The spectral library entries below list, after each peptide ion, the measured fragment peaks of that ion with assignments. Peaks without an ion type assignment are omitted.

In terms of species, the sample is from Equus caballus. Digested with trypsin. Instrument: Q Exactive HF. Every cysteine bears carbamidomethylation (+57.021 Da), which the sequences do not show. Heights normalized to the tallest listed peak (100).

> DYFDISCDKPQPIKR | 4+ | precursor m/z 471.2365
133.043 5 immonium C(cam)
136.076 51 immonium Y
175.120 20 y1
183.113 1 int(IS-H2O)
198.124 3 int(PQ-CO)
201.124 36 int(IS)
226.119 18 int(PQ)
229.119 6 int(DI)
230.060 1 int(SC-H2O)
235.108 13 int(FD-CO)
244.130 10 int(DK)
248.071 8 int(SC)
251.103 100 a2
261.087 2 b2-H2O
263.103 16 int(FD)
276.065 6 int(CD)
279.098 6 b2
286.187 2 y2-NH3
303.215 6 y2
316.150 2 int(DIS)
363.097 8 int(SCD)
404.161 2 int(CDK)
433.783 4 y7(2+)
496.325 2 y4-NH3
513.353 20 y4
614.829 8 y10(2+)
624.381 2 y5-NH3
641.409 5 y5
721.436 4 y6-NH3
738.464 68 y6
866.560 6 y7
981.586 7 y8
1228.648 1 y10
Conf.: very strong

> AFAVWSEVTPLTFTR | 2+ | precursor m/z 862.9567
159.092 30 immonium W
175.120 19 y1
183.113 3 int(VT-H2O)
191.118 34 a2
201.124 5 int(VT)
217.083 3 int(SE)
219.113 100 b2
231.114 11 int(TF-H2O)
249.124 16 int(TF)
258.161 3 int(VW-CO)
274.121 3 int(WS)
286.155 3 int(VW)
290.151 86 b3
298.142 3 int(SEV-H2O)
312.192 4 int(TPL)
316.151 4 int(SEV)
361.224 11 a4
385.150 3 int(WSE-H2O)
389.218 3 b4
403.163 3 int(WSE)
423.238 3 y3
575.298 5 b5
717.398 5 y6-NH3
734.420 33 y6
835.471 24 y7
934.540 31 y8
1063.584 22 y9
1150.613 46 y10
1318.683 3 y11-H2O
1319.663 3 y11-NH3
1336.693 51 y11
Conf.: very strong

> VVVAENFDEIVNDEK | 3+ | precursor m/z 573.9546
130.087 34 y1-NH3
147.114 51 y1
171.150 98 a2
199.145 67 b2
258.145 27 y2-H2O
270.182 23 int(VVA)
276.156 34 y2
298.214 12 b3
300.157 25 int(VAE)
315.130 11 int(AEN)
329.146 24 int(VND)
373.172 12 y3-H2O
391.183 20 y3
399.225 22 int(VVAE)
505.227 54 y4
604.296 100 y5
717.378 39 y6
846.423 12 y7
961.452 10 y8
Conf.: very strong

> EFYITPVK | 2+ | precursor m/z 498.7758
130.087 19 y1-NH3
136.076 100 immonium Y
147.113 32 y1
169.134 27 int(PV-CO)
171.113 6 int(TP-CO)
187.145 2 int(IT-CO)
197.129 18 int(PV)
199.108 9 int(TP)
215.140 8 int(IT)
228.172 2 y2-H2O
246.182 11 y2
249.124 26 a2
249.160 18 int(YI-CO)
259.109 2 b2-H2O
277.119 5 b2
277.155 5 int(YI)
280.166 7 int(TPV-H2O)
298.177 7 int(TPV)
325.224 2 y3-H2O
343.235 54 y3
426.273 7 y4-H2O
444.283 34 y4
557.368 12 y5
720.429 12 y6
Conf.: very strong

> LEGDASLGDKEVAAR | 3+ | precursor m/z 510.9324
141.066 5 int(AS-H2O)
158.093 9 y1-NH3
159.077 9 int(AS)
169.061 6 int(EG-H2O)
173.056 11 int(GD)
173.129 18 int(SL-CO)
175.120 34 y1
187.072 5 int(EG)
201.124 5 int(SL)
215.140 78 a2
243.135 18 b2
244.093 16 int(GDA)
246.157 12 y2
284.088 15 int(EGD-H2O)
302.098 10 int(EGD)
317.194 21 y3
331.126 10 int(GDAS)
416.263 27 y4
423.229 3 y8(2+)
430.195 5 int(GDKE)
479.770 5 y9(2+)
523.287 7 y10(2+)
545.306 31 y5
558.804 7 y11(2+)
636.321 3 y13-NH3(2+)
644.828 9 y13(2+)
673.400 49 y6
788.427 20 y7
845.449 100 y8
958.534 30 y9
1045.565 23 y10
Conf.: very strong